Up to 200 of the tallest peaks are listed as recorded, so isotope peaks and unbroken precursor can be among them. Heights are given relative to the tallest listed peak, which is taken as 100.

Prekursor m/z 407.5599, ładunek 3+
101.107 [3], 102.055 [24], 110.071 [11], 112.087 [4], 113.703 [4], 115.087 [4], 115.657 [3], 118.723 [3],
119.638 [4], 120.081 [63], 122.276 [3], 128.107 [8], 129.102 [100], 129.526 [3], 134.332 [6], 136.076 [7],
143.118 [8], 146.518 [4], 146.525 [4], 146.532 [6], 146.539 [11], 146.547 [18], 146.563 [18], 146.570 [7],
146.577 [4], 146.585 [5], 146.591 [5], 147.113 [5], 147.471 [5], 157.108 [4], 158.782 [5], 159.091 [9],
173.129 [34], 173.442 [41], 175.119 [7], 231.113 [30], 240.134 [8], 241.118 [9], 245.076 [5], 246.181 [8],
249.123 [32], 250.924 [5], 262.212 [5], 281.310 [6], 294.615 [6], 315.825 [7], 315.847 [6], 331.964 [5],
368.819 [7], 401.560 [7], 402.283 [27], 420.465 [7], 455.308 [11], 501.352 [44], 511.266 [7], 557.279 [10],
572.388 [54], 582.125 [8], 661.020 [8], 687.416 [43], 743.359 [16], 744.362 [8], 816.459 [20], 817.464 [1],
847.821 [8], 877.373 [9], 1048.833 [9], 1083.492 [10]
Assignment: KEFEDAVRKV - 0.99
Elemental formula: C54H89N15O17 | Precursor error: +1.5 ppm | Intensity explained: 36% | Backbone bonds with an ion: 6 of 9 | From protein: ER degradation-enhancing alpha-mannosidase-like protein 3 (EDEM3, Q9BZQ6) | Residues: 121-130 | Neutral mass: 1219.658 Da | Residues whose order the peaks leave open: K1-F3, K9-V10
Explained peaks: 101.11: a1, 102.06: imm E, 112.09: imm R-NH3, 120.08: imm F, 240.13: b2-H2O, 241.12: b2-NH3, 246.18: y2, 401.56: parent-H2O+++, 402.28: y3, 455.31: internal AVRK, 501.35: y4, 572.39: y5, 687.42: y6, 816.46: y7, 817.46: y7 isotope

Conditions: The sample was sourced from Homo sapiens. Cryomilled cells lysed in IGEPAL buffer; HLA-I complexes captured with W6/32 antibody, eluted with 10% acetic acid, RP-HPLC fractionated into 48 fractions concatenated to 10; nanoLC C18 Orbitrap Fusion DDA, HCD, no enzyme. A protease was not used on the sample before the peptides were measured. The data come from Orbitrap Fusion.